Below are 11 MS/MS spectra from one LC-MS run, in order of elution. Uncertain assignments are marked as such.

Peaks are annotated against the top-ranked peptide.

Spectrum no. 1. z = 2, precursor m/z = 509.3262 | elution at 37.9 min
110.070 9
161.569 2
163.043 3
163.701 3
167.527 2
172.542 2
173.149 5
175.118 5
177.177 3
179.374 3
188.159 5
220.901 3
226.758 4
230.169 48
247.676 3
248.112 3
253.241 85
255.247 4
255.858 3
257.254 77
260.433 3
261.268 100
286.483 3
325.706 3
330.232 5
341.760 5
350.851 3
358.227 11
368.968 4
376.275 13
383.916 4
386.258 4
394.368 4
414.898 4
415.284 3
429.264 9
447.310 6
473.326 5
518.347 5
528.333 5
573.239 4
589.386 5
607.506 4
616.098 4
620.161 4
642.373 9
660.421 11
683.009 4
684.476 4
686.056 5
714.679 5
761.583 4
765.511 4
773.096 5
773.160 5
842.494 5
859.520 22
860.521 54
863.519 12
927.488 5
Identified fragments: none
Candidate sequences: not identified

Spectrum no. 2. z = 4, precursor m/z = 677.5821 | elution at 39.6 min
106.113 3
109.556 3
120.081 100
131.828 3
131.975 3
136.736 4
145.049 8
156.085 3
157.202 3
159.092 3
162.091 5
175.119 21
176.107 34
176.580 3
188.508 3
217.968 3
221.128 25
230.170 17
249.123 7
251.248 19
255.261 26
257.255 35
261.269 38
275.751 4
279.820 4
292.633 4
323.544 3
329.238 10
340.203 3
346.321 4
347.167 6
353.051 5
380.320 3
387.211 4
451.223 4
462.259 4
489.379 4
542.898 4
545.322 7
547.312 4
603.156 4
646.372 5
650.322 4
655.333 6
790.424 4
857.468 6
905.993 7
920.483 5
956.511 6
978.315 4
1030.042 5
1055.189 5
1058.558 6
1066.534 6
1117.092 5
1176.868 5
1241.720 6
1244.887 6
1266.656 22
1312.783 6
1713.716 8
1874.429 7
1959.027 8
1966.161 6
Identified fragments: none
Candidate sequences: no reliable match

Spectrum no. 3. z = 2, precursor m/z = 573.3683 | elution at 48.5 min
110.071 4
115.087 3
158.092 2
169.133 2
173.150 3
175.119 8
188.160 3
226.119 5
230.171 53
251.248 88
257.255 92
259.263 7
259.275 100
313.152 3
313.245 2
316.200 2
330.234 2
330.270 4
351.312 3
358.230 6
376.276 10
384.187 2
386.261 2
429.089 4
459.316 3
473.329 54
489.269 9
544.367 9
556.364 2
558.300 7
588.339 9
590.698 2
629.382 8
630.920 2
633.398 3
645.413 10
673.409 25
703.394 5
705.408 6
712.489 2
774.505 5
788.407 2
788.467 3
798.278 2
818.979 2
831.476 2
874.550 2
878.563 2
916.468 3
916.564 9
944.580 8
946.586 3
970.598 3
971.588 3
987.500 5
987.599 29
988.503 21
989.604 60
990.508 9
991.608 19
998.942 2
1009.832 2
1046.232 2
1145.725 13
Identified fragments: none
Candidate sequences: no confident match

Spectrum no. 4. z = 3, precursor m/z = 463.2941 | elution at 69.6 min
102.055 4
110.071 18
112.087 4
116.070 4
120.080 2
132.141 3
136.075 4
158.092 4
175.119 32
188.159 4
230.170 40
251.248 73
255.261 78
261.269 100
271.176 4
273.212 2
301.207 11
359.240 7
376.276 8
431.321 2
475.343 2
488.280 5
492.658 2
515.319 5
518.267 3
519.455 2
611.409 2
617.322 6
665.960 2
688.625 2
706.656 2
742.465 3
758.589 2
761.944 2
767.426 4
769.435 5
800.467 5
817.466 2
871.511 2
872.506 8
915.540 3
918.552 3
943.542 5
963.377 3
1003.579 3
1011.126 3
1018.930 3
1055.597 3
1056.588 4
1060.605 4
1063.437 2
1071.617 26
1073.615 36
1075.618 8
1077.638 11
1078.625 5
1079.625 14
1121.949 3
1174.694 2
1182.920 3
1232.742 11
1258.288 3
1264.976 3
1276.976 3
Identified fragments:
y1 +R 175.119
y3 +AL 359.240
y4 +E 488.280
y5 +E 617.322
b1 +(+229.16)-A 301.207
b5 2+ 515.319
y1-NH3 158.092
y2-NH3 271.176
a1 273.212
immonium E 102.055
immonium R-NH3 112.087
intact tag 230.170
Candidate sequences: {"(+229.16)-ALK(+229.16)EEALR": "fairly confident"}
Precursor mass error: +0.3 ppm
Intensity explained: 20%

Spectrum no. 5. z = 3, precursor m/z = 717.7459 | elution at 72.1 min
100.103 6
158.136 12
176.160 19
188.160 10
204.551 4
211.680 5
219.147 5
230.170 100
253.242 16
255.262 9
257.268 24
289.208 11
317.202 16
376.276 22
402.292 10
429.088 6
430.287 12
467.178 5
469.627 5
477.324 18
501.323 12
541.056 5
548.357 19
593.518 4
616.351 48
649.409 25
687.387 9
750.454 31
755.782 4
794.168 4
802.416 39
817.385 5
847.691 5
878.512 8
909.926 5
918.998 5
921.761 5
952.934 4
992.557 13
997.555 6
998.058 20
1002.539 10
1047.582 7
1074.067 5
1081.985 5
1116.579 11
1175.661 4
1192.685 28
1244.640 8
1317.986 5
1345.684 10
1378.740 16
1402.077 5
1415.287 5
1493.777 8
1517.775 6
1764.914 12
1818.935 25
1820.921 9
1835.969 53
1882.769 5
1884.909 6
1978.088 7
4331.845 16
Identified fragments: none
Candidate sequences: not identified

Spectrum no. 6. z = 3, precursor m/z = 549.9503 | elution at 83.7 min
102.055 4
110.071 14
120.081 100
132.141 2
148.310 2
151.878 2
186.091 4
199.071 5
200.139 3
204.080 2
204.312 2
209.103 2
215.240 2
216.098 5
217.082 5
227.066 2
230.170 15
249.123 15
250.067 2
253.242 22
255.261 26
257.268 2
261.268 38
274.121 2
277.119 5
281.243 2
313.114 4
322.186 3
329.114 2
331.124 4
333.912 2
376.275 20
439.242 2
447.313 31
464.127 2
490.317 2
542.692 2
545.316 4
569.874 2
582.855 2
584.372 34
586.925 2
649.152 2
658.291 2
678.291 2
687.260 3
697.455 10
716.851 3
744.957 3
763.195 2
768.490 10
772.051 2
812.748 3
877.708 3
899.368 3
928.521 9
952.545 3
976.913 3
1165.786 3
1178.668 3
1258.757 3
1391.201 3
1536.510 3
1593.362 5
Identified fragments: none
Candidate sequences: no confident match

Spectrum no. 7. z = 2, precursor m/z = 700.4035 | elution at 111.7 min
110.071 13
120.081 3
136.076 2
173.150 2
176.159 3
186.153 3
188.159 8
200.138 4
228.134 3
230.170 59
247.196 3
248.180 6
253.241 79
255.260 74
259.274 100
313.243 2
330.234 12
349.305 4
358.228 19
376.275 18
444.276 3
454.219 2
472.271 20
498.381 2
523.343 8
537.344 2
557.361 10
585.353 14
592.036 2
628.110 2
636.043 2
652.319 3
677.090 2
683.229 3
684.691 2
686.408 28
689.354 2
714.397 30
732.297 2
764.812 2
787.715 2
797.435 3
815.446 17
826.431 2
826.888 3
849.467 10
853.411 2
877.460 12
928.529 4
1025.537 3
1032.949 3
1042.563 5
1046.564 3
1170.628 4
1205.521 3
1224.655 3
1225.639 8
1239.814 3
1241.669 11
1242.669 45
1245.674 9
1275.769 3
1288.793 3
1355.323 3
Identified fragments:
y1 +K(+229.16) 376.275
y2 +F 523.343
y3 +Y 686.408
y4 +E 815.446
y5 +L 928.529
b1 +(+229.16)-Q 358.228
b2 +N 472.271
b3 +L 585.353
b4 +E 714.397
b5 +Y 877.460
y4-H2O 797.435
a1 330.234
a2 444.276
a3 557.361
a5 849.467
immonium F 120.081
immonium Y 136.076
intact tag 230.170
Candidate sequences: {"(+229.16)-QNLEYFK(+229.16)": "fairly confident"}
Precursor mass error: +0.8 ppm
Intensity explained: 37%
Source protein: Dynein heavy chain, axonemal (MGAL_10B063050, A0A8B6DPS1)

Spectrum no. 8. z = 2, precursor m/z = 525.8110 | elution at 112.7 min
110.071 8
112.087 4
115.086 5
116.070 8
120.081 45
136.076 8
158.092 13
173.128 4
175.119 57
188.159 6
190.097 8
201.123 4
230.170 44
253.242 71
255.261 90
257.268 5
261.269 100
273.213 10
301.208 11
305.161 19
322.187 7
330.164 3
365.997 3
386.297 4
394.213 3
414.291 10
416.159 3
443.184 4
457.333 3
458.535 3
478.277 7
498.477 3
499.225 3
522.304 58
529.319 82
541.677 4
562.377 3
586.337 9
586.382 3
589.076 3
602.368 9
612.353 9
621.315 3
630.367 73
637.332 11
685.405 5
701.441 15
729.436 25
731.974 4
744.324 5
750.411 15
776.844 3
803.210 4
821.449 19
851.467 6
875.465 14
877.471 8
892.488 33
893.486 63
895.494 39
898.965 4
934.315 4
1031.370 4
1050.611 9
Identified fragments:
y1 +R 175.119
y2 +F 322.187
y4 +TV 522.304
y5 +D 637.332
y6 +L 750.411
b1 +(+229.16)-A 301.208
b2 +L 414.291
b3 +D 529.319
b4 +T 630.367
b5 +V 729.436
y1-NH3 158.092
y2-NH3 305.161
b4-H2O 612.353
a1 273.213
a2 386.297
a4 602.368
a5 701.441
parent 1050.611
internal LDT 330.164
immonium R-NH3 112.087
immonium F 120.081
intact tag 230.170
Candidate sequences: {"(+229.16)-ALDTVFR": "leaning"}

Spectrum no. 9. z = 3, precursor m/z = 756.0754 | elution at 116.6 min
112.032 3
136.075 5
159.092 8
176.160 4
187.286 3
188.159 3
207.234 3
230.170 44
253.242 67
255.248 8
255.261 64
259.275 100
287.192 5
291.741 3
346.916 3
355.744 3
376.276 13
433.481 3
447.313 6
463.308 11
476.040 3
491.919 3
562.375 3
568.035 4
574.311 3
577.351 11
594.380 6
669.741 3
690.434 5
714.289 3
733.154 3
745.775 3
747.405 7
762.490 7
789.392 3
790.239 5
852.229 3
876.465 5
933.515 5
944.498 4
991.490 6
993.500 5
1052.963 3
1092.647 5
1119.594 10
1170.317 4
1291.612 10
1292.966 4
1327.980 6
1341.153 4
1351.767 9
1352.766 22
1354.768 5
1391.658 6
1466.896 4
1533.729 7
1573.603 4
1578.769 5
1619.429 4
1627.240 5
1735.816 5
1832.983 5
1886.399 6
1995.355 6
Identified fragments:
y1 +K(+229.16) 376.276
y2 +S 463.308
y3 +N 577.351
y4 +L 690.434
y6 +NE 933.515
y7 +W 1119.594
b1 +(+229.16)-G 287.192
b6 2+ 574.311
immonium W 159.092
intact tag 230.170
Candidate sequences: {"(+229.16)-GIC(+57.02)K(+229.16)DDWNELNSK(+229.16)": "fairly confident"}
Precursor mass error: +0.5 ppm
Intensity explained: 19%
Source protein: Uncharacterized protein (MGAL_10B021685, A0A8B6E213)

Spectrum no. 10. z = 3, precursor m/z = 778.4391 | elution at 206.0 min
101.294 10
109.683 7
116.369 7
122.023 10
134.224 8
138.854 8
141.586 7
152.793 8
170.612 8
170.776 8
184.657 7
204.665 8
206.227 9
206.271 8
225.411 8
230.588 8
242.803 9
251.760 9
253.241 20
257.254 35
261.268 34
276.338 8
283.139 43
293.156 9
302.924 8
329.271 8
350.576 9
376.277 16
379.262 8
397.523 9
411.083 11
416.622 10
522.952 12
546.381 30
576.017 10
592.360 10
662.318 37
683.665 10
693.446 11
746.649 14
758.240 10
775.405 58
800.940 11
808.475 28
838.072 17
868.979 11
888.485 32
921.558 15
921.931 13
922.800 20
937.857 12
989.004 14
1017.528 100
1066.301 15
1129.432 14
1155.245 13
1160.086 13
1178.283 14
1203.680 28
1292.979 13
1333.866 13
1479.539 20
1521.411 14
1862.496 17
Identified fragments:
y1 +K(+229.16) 376.277
y3 +GL 546.381
y4 +F 693.446
y5 +D 808.475
y6 +I 921.558
y9 +PGQ 1203.680
b4 662.318
b5 +L 775.405
b6 +L 888.485
b7 +E 1017.528
internal PGQ 283.139
Candidate sequences: {"(+229.16)-SESELLELPGQIDFGLK(+229.16)": "confident"}
Precursor mass error: +1.0 ppm
Intensity explained: 39%
Source protein: Collagen, type VI, alpha (MGAL_10B022863, A0A8B6H779)

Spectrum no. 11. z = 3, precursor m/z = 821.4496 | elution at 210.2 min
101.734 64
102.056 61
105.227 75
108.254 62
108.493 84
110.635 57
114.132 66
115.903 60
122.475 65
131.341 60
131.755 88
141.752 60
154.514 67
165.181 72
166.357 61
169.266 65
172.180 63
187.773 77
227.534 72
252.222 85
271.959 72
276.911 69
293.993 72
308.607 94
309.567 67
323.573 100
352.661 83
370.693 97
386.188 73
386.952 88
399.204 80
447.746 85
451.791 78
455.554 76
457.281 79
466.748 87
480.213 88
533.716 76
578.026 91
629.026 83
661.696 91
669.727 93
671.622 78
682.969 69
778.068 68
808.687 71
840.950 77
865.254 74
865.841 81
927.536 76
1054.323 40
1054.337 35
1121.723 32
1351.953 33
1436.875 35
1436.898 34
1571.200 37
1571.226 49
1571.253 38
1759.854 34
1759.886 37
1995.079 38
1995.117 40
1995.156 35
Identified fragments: none
Candidate sequences: no confident match

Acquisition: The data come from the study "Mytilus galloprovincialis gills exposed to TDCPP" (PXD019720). The sample is from Mytilus galloprovincialis. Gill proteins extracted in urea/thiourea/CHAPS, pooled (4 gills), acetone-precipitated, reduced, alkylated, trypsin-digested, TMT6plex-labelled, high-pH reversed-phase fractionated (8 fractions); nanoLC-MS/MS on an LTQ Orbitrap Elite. Recorded for this sample: run type: fraction series; material: gills; mixed conditions: control, solvent control (acetone) and TDCPP 10 µg/L at 7 and 28 days; extract: high pH reversed-phase peptide fraction; fraction: fraction 5. Proteins were digested with trypsin. The instrument in this experiment was LTQ Orbitrap Elite.